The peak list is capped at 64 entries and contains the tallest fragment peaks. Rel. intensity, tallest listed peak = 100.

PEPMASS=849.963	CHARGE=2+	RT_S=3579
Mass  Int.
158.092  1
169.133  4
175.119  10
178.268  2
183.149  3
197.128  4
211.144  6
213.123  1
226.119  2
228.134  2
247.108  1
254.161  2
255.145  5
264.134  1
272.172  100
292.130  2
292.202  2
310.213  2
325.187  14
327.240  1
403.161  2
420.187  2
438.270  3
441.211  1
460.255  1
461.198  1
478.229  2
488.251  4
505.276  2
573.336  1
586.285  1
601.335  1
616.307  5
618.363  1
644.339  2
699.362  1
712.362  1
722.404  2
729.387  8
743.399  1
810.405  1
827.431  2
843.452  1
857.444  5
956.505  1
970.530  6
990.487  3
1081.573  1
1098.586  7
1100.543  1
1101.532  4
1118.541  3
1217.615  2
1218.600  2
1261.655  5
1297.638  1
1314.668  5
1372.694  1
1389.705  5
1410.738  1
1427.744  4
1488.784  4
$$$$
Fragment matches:
ion	m/z
y1-NH3	158.092
internal-PV-CO	169.133
y1	175.119
a2	183.149
internal-PV	197.128
b2	211.144
internal-VQ	228.134
y2-H2O	254.161
y2-NH3	255.145
internal-QY-CO	264.134
y2	272.172
internal-QY	292.130
b3-H2O	292.202
b3	310.213
internal-PVQ	325.187
internal-QYQ	420.187
b4	438.270
internal-PVQY	488.251
a5	573.336
b5	601.335
internal-PVQYQ	616.307
y5	644.339
b6-NH3	712.362
b6	729.387
y6	743.399
y7	857.444
b8	956.505
y8	970.530
y9-NH3	1081.573
y9	1098.586
y10	1261.655
y11-NH3	1372.694
y11	1389.705
b12-NH3	1410.738
b12	1427.744
y12	1488.784
Leading candidate: IPVQYQINVEKDPR
How sure: almost certain, 99%
Elemental formula: C76H123N21O23; Monoisotopic mass: 1697.9101 Da; Share of listed intensity explained: 82%; Bond coverage: 10 of 13; Measured neutral mass: 1697.911 Da

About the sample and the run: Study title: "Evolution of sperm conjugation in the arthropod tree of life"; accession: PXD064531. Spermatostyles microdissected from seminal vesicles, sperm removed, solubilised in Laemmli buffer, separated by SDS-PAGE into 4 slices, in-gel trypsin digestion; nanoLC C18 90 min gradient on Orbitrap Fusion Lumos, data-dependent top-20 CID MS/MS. Digestion enzyme: trypsin. The mass spectrometer used for acquisition was Orbitrap Fusion Lumos.